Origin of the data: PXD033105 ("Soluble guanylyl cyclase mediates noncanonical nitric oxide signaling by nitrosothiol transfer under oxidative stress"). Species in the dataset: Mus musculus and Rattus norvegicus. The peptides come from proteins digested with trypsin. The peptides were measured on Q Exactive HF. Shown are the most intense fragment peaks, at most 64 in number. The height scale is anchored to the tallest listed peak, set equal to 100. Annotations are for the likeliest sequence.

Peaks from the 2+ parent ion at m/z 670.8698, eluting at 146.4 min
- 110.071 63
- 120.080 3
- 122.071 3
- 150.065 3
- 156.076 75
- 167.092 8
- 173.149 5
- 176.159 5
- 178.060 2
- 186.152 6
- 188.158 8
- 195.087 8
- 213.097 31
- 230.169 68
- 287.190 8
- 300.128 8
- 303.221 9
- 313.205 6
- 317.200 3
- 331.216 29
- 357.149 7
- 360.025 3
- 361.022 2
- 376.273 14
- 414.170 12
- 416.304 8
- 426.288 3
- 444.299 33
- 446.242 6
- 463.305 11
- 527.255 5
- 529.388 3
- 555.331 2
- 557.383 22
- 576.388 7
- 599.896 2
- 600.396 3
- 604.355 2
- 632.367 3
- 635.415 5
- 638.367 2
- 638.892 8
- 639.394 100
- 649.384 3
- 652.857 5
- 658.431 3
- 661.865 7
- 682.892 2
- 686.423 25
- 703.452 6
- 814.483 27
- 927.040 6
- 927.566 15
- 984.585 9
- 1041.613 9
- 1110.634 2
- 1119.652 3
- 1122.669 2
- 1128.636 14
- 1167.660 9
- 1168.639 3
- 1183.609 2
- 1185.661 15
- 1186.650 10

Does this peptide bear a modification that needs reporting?
Modified: yes (a TMT 6/10/11-plex tag on the N-terminus).

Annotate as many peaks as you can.
y_1 = 156.08; y_2 = 213.10; y_3 = 300.13; y_4 = 357.15; y_5 = 414.17; y_6 = 527.26; b_1 = 331.22; b_2 = 444.30; b_3 = 557.38; b_4 = 686.42; b_5 = 814.48; b_6 = 927.57; b_7 = 984.59; b_8 = 1041.61; b_9 = 1128.64; b_10 = 1185.66; y_2-H2O = 195.09; b_2-H2O = 426.29; b_9-H2O = 1110.63; b_10-H2O = 1167.66; b_10-NH3 = 1168.64; a_1 = 303.22; a_2 = 416.30; a_3 = 529.39; a_4 = 658.43; precursor-H2O++ = 661.87; immonium H = 110.07; tag ion = 230.17

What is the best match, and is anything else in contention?
[TMT6plex]-TLLEQLGGSGH (confidence 0.99)

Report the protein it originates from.
NLR family member X1 (Nlrx1, Q3TL44, Mus musculus), residues 965 to 975; number of other genes with the same peptide: 1.

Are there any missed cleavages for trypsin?
There are none.

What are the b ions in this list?
b1, b2, b3, b4, b5, b6, b7, b8, b9 and b10.